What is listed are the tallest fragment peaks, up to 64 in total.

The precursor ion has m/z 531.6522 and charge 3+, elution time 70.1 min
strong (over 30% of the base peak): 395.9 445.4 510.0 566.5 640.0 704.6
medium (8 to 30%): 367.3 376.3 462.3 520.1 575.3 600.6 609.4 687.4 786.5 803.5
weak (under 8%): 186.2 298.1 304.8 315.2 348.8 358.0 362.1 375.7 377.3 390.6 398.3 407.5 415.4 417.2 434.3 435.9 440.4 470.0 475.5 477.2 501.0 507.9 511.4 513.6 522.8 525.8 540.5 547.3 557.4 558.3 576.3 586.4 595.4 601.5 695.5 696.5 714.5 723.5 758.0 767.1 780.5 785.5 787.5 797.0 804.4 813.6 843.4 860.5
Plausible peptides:
1) ANEFLEVGK(tmt)K(tmt) (0.99)
Molecular formula: C67[13C]8H123N15[15N]2O20
Calculated mass: 1591.9339 Da
Error: +0.5 ppm
Share of listed intensity explained: 82%
Bonds covered: 8 of 9
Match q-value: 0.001
Protein match: Eukaryotic translation initiation factor 3 subunit A (EIF3A, Q14152)
Location: 15-24
What each peak is:
- b2, 186.2
- b3-NH3, 298.1
- b3, 315.2
- y2^2+, 367.3
- y1, 376.3
- y1 M+1, 377.3
- y3^2+, 395.9
- y4^2+, 445.4
- b4, 462.3
- y5^2+, 510.0
- y6^2+, 566.5
- b5, 575.3
- b5 M+1, 576.3
- b9-H2O^2+, 600.6
- b9^2+, 609.4
- y7^2+, 640.0
- b6-NH3, 687.4
- y8^2+, 704.6
- b7-NH3, 786.5
- b7-NH3 M+1, 787.5
- b7, 803.5
- b7 M+1, 804.4
- b8, 860.5

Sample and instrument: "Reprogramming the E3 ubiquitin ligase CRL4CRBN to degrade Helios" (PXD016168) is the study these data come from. The sample material stems from Homo sapiens. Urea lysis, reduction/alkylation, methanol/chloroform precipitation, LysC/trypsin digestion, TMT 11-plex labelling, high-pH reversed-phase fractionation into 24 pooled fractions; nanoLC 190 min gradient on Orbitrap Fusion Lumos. Experimental condition: run type: fraction series; strain: Jurkat; material: cells; health: T-cell acute lymphoblastic leukemia cell line; time: 4 hours; tmt channels: vehicle (DMSO) x3, ALV1 1 µM, ALV2 1 µM; fraction: 20. The proteins were cleaved with trypsin. For these measurements the instrument was Orbitrap Fusion Lumos and fragmentation was done by CID. Fragment tolerance: 0.5 m/z.